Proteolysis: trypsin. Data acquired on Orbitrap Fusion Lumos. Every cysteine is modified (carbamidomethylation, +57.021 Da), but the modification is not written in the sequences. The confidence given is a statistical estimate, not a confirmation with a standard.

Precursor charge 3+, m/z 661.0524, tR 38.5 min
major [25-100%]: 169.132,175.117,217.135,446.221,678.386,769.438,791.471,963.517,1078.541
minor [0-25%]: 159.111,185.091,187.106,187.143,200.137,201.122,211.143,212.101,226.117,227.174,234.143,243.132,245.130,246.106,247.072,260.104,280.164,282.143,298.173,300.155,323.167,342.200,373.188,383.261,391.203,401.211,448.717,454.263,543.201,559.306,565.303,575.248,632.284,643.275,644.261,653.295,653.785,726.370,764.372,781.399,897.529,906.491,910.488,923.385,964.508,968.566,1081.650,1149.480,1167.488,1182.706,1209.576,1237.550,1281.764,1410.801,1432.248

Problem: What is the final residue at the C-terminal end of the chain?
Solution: Lysine, symbol K.

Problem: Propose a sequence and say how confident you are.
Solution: VSGTILEVTLAKPILPN(deam)SK
P(correct): 0.98
Other candidates: none

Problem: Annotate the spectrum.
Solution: {"446.221": "y_4", "769.438": "y_7", "234.143": "y_2", "159.111": "a_2", "897.529": "y_8", "1081.650": "y_10", "968.566": "y_9", "187.106": "b_2", "1182.706": "y_11", "559.306": "y_5", "1410.801": "y_13", "1281.764": "y_12", "226.117": "b_3-H2O"}